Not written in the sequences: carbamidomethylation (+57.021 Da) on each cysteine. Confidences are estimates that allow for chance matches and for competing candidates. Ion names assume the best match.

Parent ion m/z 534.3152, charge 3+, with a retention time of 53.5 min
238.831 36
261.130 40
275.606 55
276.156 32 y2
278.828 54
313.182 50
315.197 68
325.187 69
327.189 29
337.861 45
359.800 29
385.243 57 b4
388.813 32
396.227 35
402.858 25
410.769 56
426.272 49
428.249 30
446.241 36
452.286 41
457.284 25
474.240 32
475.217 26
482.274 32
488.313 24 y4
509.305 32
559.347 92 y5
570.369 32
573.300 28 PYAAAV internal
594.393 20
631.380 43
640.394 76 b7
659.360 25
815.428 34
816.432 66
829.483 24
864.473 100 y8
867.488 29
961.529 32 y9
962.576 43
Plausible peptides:
* TVLAIAAPYAAAVLEK - fair

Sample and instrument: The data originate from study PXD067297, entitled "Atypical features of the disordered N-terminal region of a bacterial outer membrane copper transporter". The specimen is from Caulobacter vibrioides NA1000. Sample conditions: strain: NA1000; medium: PYE. Protein digestion was performed with trypsin. Acquisition instrument: timsTOF Pro.